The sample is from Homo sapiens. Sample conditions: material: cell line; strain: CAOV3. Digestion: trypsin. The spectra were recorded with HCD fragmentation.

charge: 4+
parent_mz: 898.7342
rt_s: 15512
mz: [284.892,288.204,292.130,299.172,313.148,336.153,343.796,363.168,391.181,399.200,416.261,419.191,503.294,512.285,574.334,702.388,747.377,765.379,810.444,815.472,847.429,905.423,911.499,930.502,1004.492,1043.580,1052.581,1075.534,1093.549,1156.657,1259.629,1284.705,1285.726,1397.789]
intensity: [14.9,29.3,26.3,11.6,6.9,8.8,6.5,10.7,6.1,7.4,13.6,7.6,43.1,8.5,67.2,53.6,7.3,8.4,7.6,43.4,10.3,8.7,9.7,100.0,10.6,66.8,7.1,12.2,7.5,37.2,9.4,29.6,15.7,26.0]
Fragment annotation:
288.204,y2
292.130,internal-YQ
299.172,internal-LAN
336.153,b3
363.168,internal-AYQ
399.200,internal-ANNV
416.261,y3
419.191,b4-H2O
503.294,y4
574.334,y5
702.388,y6
747.377,b7-H2O
765.379,b7
815.472,y7
905.423,b9-H2O
930.502,y8
1004.492,b10-H2O
1043.580,y9
1075.534,b11-H2O
1093.549,b11
1156.657,y10
1284.705,y11
1285.726,y23^2+
1397.789,y12
Sequence: AYTTQSLASVAYQIN[Deamidated]ALANNVLQLLDIQASQLR
Match confidence: very low, 25%
Competing matches: AYTTQSLASVAYQINALAN[Deamidated]NVLQLLDIQASQLR [very low, 20%]; AYTTQSLASVAYQINALANN[Deamidated]VLQLLDIQASQLR [very low, 20%]; AYTTQSLASVAYQ[Deamidated]INALANNVLQLLDIQASQLR [very low, 10%]; another sequence or form [very low, 25%]
Observed mass: 3590.908 Da